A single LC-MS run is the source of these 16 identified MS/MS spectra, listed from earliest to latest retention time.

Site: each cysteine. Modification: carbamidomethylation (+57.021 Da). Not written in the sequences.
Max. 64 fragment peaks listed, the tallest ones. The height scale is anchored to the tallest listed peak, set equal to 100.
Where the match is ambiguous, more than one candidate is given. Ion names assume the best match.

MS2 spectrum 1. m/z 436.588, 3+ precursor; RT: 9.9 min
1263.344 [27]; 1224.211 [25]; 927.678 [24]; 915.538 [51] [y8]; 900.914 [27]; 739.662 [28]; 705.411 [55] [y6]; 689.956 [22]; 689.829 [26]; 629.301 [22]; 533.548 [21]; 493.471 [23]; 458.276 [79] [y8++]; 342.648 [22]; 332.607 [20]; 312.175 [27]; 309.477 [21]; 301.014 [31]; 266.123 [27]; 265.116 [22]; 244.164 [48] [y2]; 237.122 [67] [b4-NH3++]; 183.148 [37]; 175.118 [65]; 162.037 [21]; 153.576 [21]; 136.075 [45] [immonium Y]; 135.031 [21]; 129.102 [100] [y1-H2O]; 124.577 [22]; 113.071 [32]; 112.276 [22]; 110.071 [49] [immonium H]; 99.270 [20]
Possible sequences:
#1 KTYPIHRPAPK (90%)
Intensity explained: 42%; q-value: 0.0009; Source protein: ATP synthase subunit beta (atpD, A0A0K2G7Z8); Residues: 114-124

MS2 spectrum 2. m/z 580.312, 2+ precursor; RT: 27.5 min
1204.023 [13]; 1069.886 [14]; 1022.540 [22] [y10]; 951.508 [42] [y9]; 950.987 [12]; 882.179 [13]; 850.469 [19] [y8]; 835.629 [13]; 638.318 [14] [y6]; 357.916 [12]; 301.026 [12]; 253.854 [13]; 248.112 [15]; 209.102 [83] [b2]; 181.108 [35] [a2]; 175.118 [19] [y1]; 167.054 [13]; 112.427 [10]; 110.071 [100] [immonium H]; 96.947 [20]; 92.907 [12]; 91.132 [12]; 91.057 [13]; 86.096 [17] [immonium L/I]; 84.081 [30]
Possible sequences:
#1 HATVIAFGSTR (90%)
Intensity explained: 61%; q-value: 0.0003; Source protein: Citramalate synthase (NITMOv2_4464, A0A0K2GIQ1); Residues: 67-77

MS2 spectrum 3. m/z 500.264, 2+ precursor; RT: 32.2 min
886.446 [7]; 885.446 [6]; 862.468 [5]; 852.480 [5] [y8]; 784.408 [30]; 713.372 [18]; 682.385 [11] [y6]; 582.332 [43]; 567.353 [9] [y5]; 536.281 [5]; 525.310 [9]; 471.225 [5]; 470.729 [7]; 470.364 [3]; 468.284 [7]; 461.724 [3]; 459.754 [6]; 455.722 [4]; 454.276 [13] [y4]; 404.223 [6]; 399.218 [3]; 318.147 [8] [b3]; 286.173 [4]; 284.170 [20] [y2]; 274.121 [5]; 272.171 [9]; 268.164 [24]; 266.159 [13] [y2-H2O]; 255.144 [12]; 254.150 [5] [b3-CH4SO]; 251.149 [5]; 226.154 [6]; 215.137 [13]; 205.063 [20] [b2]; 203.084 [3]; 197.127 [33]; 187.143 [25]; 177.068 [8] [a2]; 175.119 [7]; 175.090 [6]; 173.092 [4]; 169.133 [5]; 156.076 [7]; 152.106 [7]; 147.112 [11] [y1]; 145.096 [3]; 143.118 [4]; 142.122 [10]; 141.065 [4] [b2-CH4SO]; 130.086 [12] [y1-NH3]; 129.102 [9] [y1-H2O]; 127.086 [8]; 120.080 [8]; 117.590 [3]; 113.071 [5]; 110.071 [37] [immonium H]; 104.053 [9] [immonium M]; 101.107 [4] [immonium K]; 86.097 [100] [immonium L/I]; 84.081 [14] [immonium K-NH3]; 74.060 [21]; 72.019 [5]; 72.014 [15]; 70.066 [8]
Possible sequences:
#1 M[Oxidation]GLDIGLHK (99%)
Intensity explained: 42%; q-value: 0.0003; Source protein: Putative NiFe hydrogenase large subunit (NITMOv2_1640, A0A088NAA0); Residues: 241-249
Further peaks fit a co-eluting peptide: LTAMGGPVPR [z=2] - y1 175.119, b2 215.137, y2 272.171, b3 286.173, y5 525.310, y6 582.332, y7 713.372, y8 784.408

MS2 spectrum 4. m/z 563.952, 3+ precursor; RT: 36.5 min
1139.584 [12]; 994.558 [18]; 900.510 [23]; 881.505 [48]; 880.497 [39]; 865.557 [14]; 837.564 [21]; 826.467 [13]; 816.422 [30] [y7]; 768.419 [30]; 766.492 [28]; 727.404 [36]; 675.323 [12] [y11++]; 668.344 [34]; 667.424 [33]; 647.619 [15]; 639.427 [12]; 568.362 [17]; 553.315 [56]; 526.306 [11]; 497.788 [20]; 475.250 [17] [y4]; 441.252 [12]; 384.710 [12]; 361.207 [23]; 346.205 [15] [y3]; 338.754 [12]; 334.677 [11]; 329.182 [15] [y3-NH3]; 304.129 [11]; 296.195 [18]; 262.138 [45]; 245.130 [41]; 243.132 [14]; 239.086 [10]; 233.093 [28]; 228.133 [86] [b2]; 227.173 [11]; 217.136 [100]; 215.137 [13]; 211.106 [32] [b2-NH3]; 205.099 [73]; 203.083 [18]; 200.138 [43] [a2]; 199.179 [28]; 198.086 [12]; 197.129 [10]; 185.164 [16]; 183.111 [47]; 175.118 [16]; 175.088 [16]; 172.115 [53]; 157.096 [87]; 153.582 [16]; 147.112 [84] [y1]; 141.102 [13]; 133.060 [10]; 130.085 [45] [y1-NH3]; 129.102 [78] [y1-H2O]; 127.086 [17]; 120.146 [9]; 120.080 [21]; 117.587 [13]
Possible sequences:
#1 LNLEEM[Oxidation]KNNLEQAK (90%)
Intensity explained: 26%; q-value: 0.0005; Source protein: Lipoprotein (NITMOv2_3178, A0A0K2GG27); Residues: 144-157

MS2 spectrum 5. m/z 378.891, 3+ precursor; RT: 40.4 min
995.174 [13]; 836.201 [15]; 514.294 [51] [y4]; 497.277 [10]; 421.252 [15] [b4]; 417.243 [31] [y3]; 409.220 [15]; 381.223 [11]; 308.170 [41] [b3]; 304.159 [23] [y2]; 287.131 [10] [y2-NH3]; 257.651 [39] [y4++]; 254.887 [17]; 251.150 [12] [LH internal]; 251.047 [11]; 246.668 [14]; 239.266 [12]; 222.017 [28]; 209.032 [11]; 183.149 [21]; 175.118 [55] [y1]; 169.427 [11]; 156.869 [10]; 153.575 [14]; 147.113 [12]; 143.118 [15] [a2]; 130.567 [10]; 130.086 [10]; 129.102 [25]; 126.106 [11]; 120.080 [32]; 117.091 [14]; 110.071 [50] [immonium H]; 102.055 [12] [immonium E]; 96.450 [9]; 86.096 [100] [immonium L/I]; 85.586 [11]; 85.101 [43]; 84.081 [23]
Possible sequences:
#1 GLHLVTPIER (99%)
Intensity explained: 52%; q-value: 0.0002; Source protein: DNA ligase (ATP) (ykoU, A0A0K2GDN5); Residues: 765-774

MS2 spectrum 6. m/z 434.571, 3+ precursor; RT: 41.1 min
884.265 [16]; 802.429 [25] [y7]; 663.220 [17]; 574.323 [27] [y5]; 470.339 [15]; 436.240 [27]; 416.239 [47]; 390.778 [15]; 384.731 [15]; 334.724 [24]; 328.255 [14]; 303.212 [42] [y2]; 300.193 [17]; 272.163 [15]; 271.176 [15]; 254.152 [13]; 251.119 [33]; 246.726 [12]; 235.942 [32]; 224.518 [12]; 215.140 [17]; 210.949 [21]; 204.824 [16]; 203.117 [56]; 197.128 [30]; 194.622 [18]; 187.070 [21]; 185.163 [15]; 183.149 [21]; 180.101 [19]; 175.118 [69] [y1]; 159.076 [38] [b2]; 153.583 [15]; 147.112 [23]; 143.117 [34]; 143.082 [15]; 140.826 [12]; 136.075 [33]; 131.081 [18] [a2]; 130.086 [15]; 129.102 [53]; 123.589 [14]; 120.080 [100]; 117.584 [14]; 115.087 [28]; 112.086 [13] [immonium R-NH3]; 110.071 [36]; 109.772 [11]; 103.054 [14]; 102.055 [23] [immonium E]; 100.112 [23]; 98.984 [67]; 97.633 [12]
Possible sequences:
#1 TGELVDLGVDKR (90%)
Intensity explained: 19%; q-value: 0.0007; Source protein: Protein RecA (recA, A0A0K2GE94); Residues: 273-284

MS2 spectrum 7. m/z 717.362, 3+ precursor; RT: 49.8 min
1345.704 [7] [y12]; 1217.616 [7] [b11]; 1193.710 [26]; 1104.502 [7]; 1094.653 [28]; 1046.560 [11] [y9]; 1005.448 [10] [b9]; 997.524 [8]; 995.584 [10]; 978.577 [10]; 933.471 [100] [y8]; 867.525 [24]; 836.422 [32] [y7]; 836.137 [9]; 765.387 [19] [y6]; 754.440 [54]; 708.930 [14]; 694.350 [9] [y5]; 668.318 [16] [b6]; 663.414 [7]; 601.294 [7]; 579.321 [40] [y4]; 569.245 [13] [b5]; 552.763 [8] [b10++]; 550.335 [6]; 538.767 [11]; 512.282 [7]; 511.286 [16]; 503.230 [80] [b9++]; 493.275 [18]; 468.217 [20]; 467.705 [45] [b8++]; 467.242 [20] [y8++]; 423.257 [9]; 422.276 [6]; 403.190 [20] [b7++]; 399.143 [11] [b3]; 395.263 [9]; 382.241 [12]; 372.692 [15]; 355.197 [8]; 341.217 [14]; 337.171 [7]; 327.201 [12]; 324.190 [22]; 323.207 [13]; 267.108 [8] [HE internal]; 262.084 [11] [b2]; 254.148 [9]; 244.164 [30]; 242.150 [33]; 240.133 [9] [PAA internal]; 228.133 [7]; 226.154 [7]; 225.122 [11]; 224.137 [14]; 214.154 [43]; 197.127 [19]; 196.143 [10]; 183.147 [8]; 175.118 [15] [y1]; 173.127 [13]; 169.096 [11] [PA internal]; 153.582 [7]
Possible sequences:
#1 TCHVAVHEAVLPAADLYQR (99%)
Intensity explained: 45%; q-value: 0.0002; Source protein: Phosphopentomutase (NITMOv2_2483, A0A0K2GD63); Residues: 156-174
Further peaks fit a co-eluting peptide: QIVVQLPGVKEPK [z=2] - b2 242.150, y2 244.164, b3 341.217, y7 754.440, y8 867.525, y9 995.584, y10 1094.653

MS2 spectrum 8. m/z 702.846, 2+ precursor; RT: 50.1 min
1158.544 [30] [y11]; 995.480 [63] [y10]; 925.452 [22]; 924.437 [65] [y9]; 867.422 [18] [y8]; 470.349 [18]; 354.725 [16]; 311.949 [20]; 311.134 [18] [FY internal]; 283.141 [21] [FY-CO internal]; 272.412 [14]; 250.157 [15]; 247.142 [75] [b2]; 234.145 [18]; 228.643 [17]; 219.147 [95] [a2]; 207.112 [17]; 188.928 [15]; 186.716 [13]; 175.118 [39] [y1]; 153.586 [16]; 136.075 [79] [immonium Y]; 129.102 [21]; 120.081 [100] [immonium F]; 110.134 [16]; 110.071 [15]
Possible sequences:
#1 VFYAGTNGSGLYR (90%)
Intensity explained: 70%; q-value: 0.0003; Source protein: Sortilin N-terminal domain-containing protein (NITMOv2_0612, A0A0K2G7W5); Residues: 308-320

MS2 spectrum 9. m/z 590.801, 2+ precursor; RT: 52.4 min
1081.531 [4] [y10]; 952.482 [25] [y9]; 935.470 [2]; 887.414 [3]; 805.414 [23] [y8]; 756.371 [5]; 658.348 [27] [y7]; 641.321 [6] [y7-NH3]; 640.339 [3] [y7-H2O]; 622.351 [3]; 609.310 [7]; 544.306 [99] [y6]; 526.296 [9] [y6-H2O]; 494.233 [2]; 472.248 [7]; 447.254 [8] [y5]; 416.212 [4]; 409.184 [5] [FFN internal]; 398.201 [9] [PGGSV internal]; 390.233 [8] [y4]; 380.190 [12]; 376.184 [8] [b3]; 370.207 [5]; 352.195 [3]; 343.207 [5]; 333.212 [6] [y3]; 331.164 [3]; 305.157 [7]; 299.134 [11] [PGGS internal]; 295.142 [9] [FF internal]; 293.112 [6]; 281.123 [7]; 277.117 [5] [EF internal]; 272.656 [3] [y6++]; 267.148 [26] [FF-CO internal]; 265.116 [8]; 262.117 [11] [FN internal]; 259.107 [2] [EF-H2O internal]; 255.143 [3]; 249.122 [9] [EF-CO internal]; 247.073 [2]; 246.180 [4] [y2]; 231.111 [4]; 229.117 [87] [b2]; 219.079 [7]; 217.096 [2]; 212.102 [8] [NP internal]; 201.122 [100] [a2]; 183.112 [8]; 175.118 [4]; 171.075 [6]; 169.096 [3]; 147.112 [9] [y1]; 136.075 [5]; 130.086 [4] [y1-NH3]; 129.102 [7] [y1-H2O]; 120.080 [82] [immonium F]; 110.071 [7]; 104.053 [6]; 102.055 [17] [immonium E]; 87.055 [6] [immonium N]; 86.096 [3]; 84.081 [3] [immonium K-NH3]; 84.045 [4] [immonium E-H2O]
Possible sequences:
#1 VEFFNPGGSVK (99%)
Intensity explained: 81%; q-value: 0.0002; Source protein: cysteine synthase (cysK, A0A0K2GDY0); Residues: 36-46

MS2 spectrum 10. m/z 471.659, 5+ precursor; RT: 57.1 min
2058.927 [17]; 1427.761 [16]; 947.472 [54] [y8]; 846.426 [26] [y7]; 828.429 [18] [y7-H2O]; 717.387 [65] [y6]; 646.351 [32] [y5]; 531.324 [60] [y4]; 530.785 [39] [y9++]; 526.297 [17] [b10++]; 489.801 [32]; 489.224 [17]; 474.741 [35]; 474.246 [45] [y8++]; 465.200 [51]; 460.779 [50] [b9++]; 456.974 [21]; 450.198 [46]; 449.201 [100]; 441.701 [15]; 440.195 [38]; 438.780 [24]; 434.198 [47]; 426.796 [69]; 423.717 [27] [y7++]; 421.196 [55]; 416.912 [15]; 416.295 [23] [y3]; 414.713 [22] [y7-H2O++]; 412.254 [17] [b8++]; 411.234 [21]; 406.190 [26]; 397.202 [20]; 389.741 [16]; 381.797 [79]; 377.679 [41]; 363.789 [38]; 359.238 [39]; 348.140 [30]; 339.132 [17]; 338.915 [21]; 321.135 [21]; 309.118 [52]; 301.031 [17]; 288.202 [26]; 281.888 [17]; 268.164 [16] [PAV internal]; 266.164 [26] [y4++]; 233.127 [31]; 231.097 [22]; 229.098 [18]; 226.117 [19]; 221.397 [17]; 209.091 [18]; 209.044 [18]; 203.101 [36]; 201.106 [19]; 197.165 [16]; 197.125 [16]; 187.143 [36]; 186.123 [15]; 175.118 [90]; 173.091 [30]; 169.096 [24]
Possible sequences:
#1 KIGKPAVEPMATALTEADDRLK (90%)
Intensity explained: 26%; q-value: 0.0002; Source protein: HEAT repeat domain-containing protein (NITMOv2_4495, A0A0K2GJ17); Residues: 186-207

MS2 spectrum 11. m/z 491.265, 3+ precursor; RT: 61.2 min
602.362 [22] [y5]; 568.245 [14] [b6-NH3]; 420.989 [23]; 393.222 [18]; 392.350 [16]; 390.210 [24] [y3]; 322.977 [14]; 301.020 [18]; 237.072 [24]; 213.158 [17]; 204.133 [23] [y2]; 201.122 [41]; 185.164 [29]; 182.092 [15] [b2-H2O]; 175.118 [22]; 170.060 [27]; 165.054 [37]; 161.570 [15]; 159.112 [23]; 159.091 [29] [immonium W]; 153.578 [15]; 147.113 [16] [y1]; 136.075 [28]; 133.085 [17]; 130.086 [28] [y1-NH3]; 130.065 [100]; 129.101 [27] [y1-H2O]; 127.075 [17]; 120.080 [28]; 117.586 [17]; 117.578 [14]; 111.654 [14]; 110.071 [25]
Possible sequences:
#1 QAAEQGVSVIVWGK (90%)
Intensity explained: 25%; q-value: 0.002; Source protein: Protein TolB (tolB, A0A0K2GGW8); Residues: 99-112

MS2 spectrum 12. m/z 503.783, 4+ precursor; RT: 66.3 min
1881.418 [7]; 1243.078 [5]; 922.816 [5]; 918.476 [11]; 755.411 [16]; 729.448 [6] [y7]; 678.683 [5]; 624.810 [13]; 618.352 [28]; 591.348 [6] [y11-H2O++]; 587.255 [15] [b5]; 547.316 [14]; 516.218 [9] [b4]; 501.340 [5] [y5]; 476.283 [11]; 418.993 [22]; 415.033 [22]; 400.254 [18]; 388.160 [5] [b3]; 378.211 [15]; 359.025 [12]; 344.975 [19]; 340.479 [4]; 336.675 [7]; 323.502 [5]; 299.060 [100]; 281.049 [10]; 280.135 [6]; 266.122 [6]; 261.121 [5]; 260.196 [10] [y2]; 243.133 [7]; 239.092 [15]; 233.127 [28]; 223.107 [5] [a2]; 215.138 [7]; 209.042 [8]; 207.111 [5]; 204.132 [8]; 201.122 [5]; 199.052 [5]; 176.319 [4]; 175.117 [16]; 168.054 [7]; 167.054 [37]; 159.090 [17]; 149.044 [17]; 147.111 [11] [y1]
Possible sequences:
#1 SYHQAILEVNKLDAAVLK (90%)
Intensity explained: 11%; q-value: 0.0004; Source protein: Lysine--tRNA ligase (lysU, A0A0K2GCL3); Residues: 317-334

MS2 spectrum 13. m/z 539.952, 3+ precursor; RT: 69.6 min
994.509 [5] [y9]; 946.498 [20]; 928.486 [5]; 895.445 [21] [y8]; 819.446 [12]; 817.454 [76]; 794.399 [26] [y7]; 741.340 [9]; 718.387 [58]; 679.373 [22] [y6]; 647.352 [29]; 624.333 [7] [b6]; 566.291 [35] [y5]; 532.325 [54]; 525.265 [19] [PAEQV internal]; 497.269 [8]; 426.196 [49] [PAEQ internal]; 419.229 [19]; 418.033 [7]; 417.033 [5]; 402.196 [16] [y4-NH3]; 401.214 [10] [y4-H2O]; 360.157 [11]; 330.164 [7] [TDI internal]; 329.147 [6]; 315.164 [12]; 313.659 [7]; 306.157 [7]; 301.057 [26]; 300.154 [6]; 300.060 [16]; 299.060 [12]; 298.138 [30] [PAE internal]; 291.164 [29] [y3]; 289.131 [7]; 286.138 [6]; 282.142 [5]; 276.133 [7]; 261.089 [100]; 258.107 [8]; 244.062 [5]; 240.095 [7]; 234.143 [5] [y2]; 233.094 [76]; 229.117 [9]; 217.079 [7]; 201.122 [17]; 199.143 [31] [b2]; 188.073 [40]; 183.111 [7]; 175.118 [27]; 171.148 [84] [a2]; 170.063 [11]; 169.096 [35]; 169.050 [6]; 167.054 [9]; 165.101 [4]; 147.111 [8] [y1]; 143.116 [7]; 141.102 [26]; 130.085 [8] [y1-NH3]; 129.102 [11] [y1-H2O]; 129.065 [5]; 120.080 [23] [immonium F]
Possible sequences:
#1 VVPAEQVTDIFQGSK (99%)
Intensity explained: 35%; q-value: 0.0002; Source protein: Lipoprotein (NITMOv2_2289, A0A0K2GCM1); Residues: 77-91
Further peaks fit a co-eluting peptide: MEVADILMR [z=2] - y1 175.118, b2 261.089, y2 306.157, b3 360.157, y4 532.325, y5 647.352, y6 718.387, y7 817.454, y8 946.498

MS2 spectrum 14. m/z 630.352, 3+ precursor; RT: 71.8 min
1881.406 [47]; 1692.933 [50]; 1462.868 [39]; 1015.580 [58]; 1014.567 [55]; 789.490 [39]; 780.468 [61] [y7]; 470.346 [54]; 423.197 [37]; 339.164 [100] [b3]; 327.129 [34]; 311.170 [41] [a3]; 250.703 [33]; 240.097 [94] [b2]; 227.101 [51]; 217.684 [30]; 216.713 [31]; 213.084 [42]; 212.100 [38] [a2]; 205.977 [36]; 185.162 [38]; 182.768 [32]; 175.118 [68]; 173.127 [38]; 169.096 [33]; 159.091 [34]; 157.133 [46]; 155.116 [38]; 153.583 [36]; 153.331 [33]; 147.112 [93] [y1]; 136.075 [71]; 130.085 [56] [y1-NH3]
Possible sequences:
#1 [Gln->pyro-Glu]-QQVVDKIESVNLHGVLK (90%)
Intensity explained: 30%; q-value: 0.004; Source protein: RNA polymerase sigma factor SigA (rpoD, A0A0K2G9K6); Residues: 241-257

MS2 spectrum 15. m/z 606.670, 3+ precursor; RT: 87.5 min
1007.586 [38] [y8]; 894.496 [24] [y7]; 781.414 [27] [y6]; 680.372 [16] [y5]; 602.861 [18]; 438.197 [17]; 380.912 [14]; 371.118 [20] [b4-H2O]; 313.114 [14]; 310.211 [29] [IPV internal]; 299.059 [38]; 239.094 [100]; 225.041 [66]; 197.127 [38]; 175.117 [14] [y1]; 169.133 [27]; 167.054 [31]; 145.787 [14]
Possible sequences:
#1 EGDSIIPVIITVYKDR (90%)
Intensity explained: 31%; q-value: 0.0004; Source protein: Large ribosomal subunit protein uL11 (rplK, A0A0K2G9T3); Residues: 49-64

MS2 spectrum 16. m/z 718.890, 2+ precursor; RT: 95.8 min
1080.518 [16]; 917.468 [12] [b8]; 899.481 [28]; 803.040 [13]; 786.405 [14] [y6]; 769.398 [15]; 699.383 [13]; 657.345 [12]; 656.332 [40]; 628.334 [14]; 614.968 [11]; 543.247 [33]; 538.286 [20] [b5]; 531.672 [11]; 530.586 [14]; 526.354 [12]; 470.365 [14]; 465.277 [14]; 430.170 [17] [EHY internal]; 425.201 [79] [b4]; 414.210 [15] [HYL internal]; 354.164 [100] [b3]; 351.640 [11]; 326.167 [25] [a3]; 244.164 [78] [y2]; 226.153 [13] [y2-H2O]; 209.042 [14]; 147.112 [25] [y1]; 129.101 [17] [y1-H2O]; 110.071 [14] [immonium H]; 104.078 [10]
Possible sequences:
#1 [Gln->pyro-Glu]-QEIAIIEHYLPK (99%)
Intensity explained: 59%; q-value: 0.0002; Source protein: GatB/YqeY domain-containing protein (NITMOv2_1125, A0A0K2G9A9); Residues: 81-92

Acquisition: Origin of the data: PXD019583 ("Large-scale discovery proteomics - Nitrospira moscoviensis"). Taxon: Nitrospira moscoviensis. The sample: run type: fraction series; strain: M-1; genome: NZ_CP011801.1; material: cells; medium: NOB mineral salts medium with nitrite; setting: membrane bioreactor, steady state; extract: soluble protein fraction, high pH reversed-phase fractionated; fraction: high pH fraction 5. Digestion protease: trypsin. The instrument used was Q Exactive.